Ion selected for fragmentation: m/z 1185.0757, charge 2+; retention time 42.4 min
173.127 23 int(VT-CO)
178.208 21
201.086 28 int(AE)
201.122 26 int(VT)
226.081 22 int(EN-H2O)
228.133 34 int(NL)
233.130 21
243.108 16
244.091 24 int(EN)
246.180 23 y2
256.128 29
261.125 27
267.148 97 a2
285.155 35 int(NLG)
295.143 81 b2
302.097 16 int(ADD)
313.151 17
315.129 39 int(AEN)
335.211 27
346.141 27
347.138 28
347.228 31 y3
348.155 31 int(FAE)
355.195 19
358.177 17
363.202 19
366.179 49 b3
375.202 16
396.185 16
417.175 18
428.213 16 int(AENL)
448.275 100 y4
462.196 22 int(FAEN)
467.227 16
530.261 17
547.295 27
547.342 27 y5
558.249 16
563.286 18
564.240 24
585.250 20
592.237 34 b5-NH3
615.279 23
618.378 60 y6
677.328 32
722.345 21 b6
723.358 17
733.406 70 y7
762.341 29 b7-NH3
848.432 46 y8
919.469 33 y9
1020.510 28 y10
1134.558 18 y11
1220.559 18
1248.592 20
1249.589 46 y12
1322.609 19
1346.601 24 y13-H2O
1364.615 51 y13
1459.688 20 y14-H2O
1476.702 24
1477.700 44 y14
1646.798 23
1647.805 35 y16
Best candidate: FFAENLGILDN(deam)NTADDAVTTVK
Certainty: probable
PTMs: deamidation on N11
Chemical formula: C104H161N25O38
Calculated mass: 2368.1434 Da
Mass error: -2.8 ppm
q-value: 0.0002
Protein: TonB-dependent receptor (Fjoh_1260, A5FKG9)
Protein positions: 581-602
Measured neutral mass: 2368.137 Da
Residues whose order the peaks leave open: E4-L6, G7-I8, V21-K22

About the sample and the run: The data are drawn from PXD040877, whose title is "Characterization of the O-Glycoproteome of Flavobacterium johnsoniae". Sample species: Flavobacterium johnsoniae UW101. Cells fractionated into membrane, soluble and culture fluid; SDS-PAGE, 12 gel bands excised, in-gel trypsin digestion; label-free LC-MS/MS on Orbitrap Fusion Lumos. Sample details: strain: UW101; material: soluble fraction; extract: SDS-PAGE gel bands, trypsin digest. The digestion used trypsin. Acquired on Orbitrap Fusion Lumos.